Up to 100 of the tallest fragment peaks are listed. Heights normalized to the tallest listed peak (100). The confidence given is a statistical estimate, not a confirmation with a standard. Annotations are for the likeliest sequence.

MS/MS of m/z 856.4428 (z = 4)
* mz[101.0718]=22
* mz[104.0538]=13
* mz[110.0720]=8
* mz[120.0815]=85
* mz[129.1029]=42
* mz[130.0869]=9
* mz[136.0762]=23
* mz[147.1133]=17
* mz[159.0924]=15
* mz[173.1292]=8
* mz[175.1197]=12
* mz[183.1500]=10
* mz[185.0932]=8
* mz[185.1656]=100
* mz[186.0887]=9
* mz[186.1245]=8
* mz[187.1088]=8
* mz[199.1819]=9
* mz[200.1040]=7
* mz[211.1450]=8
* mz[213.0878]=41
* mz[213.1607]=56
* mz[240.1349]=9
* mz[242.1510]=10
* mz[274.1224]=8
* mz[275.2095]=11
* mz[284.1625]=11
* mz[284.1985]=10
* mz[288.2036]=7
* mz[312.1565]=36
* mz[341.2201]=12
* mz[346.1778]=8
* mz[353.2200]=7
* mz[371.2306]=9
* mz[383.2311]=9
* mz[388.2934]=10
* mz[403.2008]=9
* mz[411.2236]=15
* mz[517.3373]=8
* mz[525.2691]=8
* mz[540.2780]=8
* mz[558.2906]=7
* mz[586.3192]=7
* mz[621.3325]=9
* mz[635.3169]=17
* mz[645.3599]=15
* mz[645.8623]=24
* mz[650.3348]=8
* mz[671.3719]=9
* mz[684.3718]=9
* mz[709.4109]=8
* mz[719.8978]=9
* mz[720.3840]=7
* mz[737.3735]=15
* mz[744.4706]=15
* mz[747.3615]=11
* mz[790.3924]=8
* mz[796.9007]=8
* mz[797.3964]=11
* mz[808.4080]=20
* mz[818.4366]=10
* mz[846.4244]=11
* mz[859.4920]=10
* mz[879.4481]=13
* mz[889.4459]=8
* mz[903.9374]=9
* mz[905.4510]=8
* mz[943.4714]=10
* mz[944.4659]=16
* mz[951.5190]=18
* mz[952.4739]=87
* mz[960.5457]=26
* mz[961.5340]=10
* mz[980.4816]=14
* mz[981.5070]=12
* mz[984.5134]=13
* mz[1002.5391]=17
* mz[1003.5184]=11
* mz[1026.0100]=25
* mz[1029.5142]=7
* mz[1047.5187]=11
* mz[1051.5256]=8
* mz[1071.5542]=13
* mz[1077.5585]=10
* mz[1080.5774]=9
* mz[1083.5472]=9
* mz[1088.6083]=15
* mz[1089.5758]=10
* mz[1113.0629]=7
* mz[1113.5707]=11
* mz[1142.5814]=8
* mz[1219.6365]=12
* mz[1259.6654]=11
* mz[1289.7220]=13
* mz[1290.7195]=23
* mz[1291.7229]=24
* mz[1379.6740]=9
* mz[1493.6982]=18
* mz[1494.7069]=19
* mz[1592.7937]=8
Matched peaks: a_2+ at 185.17, y_16++ at 952.47, imm. F at 120.08, b_2+ at 213.16, y_1-H2O+ at 129.10, int PD at 213.09, int PDV at 312.16, y_8+ at 960.55, y_17++ at 1026.01, imm. Q at 101.07, y_12+ 13C at 1494.71, y_12+ at 1493.70, b_10+ at 1002.54, y_1+ at 147.11, y_16+++ at 635.32, int PDVV at 411.22, y_6+ at 744.47, y_9+ at 1088.61, b_10-H2O+ at 984.51, imm. M at 104.05, y_9-NH3+ at 1071.55, y_10+ at 1219.64, y_13++ 13C at 797.40, y_2+ at 275.21, b_13+ at 1259.67, y_14++ at 846.42, y_12++ at 747.36, y_7+ at 859.49, y_16-H2O++ at 943.47, b_3+ at 284.20, y_3+ at 388.29, y_1-NH3+ at 130.09, b_13-H2O++ at 621.33, b_4+ at 371.23, y_15++ at 903.94, int IASM at 403.20, y_11+ at 1379.67, b_7-H2O+ at 684.37, y_4+ at 517.34, int PDVVN at 525.27, y_13++ at 796.90, y_13+ at 1592.79, int PD-CO at 185.09, int VS at 187.11, int GK at 186.12, b_12-NH3++ at 586.32, b_4-H2O+ at 353.22
Putative peptide: VIASMTVGKDVSALFPDVVNC(+57.02)MQTDNLELKK
Confidence: 0.99
PTMs: carbamidomethylation on C21; Formula: C148H248N38O48S3; Calculated monoisotopic mass: 3421.7295 Da; Error: +3.7 ppm; Matched intensity: 61%; Precursor neutral mass: 3421.742 Da; Residues whose order the peaks leave open: V1-I2, M5-D10, V11-A13, N26-L27
Probably mixed in: VLQASVLDDWFPLQGGQGQVHLR, 3+, precursor 855.12. Ions: y_1+ at 175.12, y_2+ at 288.20, b_3+ at 341.22, y_6+ at 709.41, y_9+ at 951.52, y_12+ at 1289.72

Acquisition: The origin of the sample is Homo sapiens. Enzymatic digestion was performed using trypsin. Peptide fragmentation: HCD.